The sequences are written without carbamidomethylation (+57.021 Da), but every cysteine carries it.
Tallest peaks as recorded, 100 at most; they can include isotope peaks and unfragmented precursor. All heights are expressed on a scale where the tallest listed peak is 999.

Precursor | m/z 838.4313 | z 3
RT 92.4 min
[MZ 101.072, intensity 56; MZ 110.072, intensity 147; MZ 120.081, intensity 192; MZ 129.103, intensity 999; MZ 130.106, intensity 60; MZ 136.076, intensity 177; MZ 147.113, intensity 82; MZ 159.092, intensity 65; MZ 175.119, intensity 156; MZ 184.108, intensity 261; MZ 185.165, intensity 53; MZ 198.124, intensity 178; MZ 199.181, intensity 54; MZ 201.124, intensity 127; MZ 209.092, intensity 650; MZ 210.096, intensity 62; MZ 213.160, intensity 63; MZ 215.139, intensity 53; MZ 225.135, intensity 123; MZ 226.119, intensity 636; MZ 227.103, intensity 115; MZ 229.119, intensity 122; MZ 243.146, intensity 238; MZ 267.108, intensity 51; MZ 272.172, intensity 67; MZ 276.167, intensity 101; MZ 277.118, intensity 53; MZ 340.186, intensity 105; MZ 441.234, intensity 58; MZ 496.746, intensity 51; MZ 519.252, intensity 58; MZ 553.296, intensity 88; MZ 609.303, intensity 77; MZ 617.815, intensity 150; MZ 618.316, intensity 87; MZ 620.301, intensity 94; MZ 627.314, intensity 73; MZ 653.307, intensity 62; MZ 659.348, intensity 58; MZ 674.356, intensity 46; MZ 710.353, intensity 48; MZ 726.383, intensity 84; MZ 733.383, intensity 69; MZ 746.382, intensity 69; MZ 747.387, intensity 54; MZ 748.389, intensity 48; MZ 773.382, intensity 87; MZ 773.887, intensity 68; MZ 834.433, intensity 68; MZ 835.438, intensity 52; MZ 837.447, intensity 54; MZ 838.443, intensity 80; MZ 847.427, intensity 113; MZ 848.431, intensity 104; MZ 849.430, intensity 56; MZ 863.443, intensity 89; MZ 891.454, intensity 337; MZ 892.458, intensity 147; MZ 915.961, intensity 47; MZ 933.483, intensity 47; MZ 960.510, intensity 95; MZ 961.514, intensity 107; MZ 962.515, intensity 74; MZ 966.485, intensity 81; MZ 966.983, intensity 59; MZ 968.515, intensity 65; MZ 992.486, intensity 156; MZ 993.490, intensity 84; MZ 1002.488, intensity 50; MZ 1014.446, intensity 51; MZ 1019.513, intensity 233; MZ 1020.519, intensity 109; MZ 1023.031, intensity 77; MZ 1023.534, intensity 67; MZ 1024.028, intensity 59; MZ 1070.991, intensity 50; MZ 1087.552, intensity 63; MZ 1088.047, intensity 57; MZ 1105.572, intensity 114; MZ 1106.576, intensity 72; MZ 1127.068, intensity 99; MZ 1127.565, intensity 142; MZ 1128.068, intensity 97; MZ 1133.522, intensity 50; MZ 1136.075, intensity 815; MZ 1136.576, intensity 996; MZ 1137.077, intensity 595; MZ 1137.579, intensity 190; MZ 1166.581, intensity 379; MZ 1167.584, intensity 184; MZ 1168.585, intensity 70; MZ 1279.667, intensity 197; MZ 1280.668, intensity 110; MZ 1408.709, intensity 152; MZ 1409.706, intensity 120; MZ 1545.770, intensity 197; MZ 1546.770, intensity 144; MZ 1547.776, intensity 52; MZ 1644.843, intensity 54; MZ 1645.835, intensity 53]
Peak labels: 175.119 y1 | 276.167 y2 | 519.252 y4 | 620.301 y5 | 733.383 y6 | 834.433 y7 | 891.454 y8 | 1019.513 y9 | 1166.581 y10 | 1279.667 y11 | 1408.709 y12 | 1545.770 y13 | 773.382 y13²⁺ | 1644.843 y14 | 915.961 y15²⁺ | 966.485 y16²⁺ | 1023.031 y17²⁺ | 1087.552 y18²⁺ | 1136.075 y19²⁺ | 243.146 b2 | 968.515 b8 | 1105.572 b9 | 553.296 b9²⁺ | 617.815 b10²⁺ | 674.356 b11²⁺ | 1002.488 y9-NH3 | 1127.068 y19-H2O²⁺ | 225.135 b2-H2O | 226.119 b2-NH3 | 609.303 b10-NH3²⁺ | 209.092 internal-PE-H2O | 215.139 internal-LT | 227.103 internal-PE | 267.108 internal-HE | 340.186 internal-PEL | 441.234 internal-PELT | 627.314 internal-PELTW | 726.383 internal-PELTWV | 101.072 imm(Q) | 110.072 imm(H) | 120.081 imm(F) | 159.092 imm(W) | 210.096 internal-PE-H2O+i | 618.316 b10²⁺+i | 773.887 y13²⁺+i | 835.438 y7+i | 892.458 y8+i | 966.983 y16²⁺+i | 1020.519 y9+i | 1023.534 y17²⁺+i | 1024.028 y17²⁺+2i | 1088.047 y18²⁺+i | 1106.576 b9+i | 1127.565 y19-H2O²⁺+i | 1128.068 y19-H2O²⁺+2i | 1136.576 y19²⁺+i | 1137.077 y19²⁺+2i | 1137.579 y19²⁺+3i | 1167.584 y10+i | 1168.585 y10+2i | 1280.668 y11+i | 1409.706 y12+i | 1546.770 y13+i | 1547.776 y13+2i | 1645.835 y14+i
Matches: {"NKPELTWVHEIFQGTLTNETR": 0.99}
Modifications: none; Formula: C112H173N31O35; Error: +0.4 ppm; Share of listed intensity explained: 72%; Backbone bonds with an ion: 18 of 20; Protein's organism: Homo sapiens

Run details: Sample: Homo sapiens. Experimental condition: material: bladder tissue; method: LC-MS/MS, Q Exactive HF. These are HCD spectra.